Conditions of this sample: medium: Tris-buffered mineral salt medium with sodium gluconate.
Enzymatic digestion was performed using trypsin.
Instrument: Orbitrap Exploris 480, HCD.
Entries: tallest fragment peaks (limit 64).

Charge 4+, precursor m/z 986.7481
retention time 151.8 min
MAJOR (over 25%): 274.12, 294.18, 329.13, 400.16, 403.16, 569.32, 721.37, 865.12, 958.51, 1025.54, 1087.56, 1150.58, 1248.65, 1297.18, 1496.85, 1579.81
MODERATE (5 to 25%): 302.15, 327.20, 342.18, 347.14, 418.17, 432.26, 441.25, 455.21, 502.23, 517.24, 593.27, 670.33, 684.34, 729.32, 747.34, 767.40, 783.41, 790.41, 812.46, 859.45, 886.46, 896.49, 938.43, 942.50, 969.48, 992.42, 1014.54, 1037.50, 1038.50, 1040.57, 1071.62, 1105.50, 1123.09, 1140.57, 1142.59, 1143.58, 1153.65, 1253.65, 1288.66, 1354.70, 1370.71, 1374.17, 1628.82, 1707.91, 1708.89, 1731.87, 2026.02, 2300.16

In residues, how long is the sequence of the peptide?
36 amino acid residues.

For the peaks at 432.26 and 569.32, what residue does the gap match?
A residue mass of 137.06, that of histidine (H), matches the observed gap of 137.06.

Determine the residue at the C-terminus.
Arginine, i.e. R.

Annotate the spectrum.
1297.18 is y23++; 1150.58 is y20++; 1579.81 is y14; 569.32 is y5; 294.18 is internal PPV; 865.12 is y23+++; 721.37 is internal PGFYQK; 400.16 is b4-H2O; 329.13 is b3-H2O; 1025.54 is y9; 1248.65 is y22++; 1140.57 is y10; 684.34 is y6; 992.42 is b10; 783.41 is y7; 767.40 is y20+++; 517.24 is b5; 593.27 is internal PGFYQ; 790.41 is y14++; 418.17 is b4; 302.15 is internal PGF; 1288.66 is y23-NH3++; 1370.71 is y24++; 1707.91 is y15; 1105.50 is b11; 347.14 is b3; 747.34 is b7; 729.32 is b7-H2O; 1354.70 is y12; 441.25 is internal VFPP; 896.49 is y8; 1253.65 is y11; 2300.16 is y20; 327.20 is internal GGIV; 432.26 is y4

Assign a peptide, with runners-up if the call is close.
NMTAVTEMGGIVFPPVPGFYQKPQTIDELVDHTVGR
Reliability: 99%

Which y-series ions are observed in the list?
y4, y5, y6, y7, y8, y9, y10, y11, y12, y14, y15, y20, y22, y23 and y24.

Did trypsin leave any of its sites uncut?
None present.

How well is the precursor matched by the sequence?
The mass error is -0.4 ppm, as the calculated m/z is 986.7485.